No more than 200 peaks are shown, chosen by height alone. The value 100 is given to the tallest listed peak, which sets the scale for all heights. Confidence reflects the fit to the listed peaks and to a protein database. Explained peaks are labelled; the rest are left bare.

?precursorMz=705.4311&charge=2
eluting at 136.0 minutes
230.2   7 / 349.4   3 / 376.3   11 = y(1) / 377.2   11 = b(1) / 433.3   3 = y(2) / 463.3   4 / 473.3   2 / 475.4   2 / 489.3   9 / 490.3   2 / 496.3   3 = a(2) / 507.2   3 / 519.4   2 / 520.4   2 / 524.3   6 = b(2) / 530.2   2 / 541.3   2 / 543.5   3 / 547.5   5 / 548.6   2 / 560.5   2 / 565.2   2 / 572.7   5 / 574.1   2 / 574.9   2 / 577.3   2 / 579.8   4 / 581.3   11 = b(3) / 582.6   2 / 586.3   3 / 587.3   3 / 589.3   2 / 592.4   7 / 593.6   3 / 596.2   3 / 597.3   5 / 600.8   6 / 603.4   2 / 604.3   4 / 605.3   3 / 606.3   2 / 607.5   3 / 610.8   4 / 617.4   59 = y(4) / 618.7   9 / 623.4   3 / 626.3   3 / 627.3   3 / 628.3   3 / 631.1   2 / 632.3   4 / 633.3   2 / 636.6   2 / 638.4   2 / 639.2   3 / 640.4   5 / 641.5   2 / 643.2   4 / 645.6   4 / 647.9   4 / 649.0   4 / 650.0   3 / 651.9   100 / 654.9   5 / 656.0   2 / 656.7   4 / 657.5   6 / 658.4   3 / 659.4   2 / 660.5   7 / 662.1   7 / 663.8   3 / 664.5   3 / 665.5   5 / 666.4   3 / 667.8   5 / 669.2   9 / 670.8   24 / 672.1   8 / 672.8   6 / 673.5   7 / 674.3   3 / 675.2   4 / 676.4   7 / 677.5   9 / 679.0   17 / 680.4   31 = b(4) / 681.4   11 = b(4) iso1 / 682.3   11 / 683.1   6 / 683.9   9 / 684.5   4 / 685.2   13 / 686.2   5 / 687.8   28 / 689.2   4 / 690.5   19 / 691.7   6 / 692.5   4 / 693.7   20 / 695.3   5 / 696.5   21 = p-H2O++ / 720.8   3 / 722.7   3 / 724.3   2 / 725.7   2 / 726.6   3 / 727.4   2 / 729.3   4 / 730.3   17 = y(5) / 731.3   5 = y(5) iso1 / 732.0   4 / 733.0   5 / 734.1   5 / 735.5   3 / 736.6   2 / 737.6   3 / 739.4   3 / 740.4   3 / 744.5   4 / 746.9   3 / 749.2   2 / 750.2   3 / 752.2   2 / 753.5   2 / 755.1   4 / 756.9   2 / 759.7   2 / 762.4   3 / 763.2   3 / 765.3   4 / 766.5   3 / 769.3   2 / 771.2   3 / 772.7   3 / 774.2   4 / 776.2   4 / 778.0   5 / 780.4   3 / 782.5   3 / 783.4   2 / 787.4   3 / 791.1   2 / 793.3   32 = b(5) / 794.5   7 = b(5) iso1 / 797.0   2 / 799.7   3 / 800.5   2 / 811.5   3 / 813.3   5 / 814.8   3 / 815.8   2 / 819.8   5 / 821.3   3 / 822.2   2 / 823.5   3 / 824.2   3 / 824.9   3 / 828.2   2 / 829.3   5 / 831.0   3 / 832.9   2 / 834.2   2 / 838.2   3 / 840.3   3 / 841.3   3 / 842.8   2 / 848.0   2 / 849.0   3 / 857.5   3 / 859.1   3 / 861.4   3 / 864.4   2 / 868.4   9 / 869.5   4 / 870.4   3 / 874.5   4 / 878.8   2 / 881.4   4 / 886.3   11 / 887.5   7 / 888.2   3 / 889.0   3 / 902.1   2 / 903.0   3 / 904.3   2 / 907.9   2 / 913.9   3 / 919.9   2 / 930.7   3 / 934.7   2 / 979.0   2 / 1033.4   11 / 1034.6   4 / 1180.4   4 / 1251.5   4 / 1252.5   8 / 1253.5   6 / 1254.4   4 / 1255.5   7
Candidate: (+229.16)-FFGVIPSGK(+229.16), probability 99%
Elemental formula: C63[13C]8H110N12[15N]2O15 | Calculated mass: 1408.8484 Da | Error: -0.5 ppm | Backbone bonds with an ion: 7 of 8 | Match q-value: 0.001 | Protein's organism: Homo sapiens | Order taken from the database: P6-S7

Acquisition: The analysed material came from Homo sapiens. The sample: run type: fraction series; material: hiPSC-derived pancreatic endocrine cells and adult pancreatic islets (mixed in TMT pool); extract: basic pH reversed-phase peptide fraction. Digest: trypsin. Note that the data were acquired on Orbitrap Fusion with CID fragmentation. Fragment m/z values are accurate only to about 0.5.